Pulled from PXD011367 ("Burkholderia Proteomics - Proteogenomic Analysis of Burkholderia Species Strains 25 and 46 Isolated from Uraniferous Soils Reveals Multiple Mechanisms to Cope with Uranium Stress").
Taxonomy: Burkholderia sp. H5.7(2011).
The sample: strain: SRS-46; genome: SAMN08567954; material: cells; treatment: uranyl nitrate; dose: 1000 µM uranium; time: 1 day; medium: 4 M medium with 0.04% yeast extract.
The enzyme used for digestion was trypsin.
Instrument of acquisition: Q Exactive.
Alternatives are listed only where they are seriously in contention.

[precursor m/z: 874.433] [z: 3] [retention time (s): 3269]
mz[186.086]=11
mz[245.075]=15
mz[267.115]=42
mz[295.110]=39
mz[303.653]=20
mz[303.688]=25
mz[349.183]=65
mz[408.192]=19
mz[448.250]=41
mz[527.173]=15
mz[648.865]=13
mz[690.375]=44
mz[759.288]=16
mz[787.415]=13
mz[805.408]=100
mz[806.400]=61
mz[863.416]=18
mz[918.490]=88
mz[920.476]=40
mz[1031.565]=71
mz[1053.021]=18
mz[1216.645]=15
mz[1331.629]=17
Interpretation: YMIAQANAAIDENGQLIDELVSSR
Confidence: 90%
Runners-up: none
PTMs: none
Elemental formula: C111H181N31O40S
Theoretical neutral mass: 2620.2803 Da
Bonds covered: 10 of 23
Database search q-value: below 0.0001
Source protein: DNA-directed RNA polymerase subunit beta (rpoB, A0A0J5VT28)
Location: 620-643
Observed mass: 2620.277 Da
Order not fixed by the main ion series: Y1-M2, A4-A8, A9-N13, G14-Q15, E19-L20, S22-R24
Interpreted peaks:
ion	m/z
y3	349.183
y4	448.250
y6	690.375
y7	805.408
y8	918.490
y9	1031.565
y11	1216.645
b2	295.110
b3	408.192
b8	863.416
a2	267.115
int. AN	186.086
int. DE	245.075